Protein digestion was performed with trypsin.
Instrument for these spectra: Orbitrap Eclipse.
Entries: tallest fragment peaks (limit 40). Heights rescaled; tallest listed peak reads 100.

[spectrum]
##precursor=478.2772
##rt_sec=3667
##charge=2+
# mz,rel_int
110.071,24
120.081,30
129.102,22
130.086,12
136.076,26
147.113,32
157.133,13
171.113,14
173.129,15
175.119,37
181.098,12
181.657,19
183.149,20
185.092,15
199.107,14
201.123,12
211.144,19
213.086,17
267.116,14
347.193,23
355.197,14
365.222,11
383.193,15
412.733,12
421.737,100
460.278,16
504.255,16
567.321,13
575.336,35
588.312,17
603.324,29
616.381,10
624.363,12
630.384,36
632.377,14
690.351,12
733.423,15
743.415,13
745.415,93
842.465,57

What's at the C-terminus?
It is lysine (K).

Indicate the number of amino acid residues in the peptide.
9 amino acid residues.

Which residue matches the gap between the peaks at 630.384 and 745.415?
The observed gap, 115.031, agrees with the residue mass of aspartate (D), 115.027.

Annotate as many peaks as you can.
147.113 = y1 | 347.193 = y3 | 460.278 = y4 | 630.384 = y6 | 745.415 = y7 | 842.465 = y8 | 421.737 = y8++ | 211.144 = b2 | 383.193 = b4 | 129.102 = y1-H2O | 130.086 = y1-NH3 | 412.733 = y8-H2O++ | 183.149 = a2 | 355.197 = a4 | 171.113 = GL internal | 185.092 = PD-CO internal | 213.086 = PD internal

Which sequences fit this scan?
IPDGLIAEK, 0.99

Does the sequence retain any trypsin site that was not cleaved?
No missed cleavages.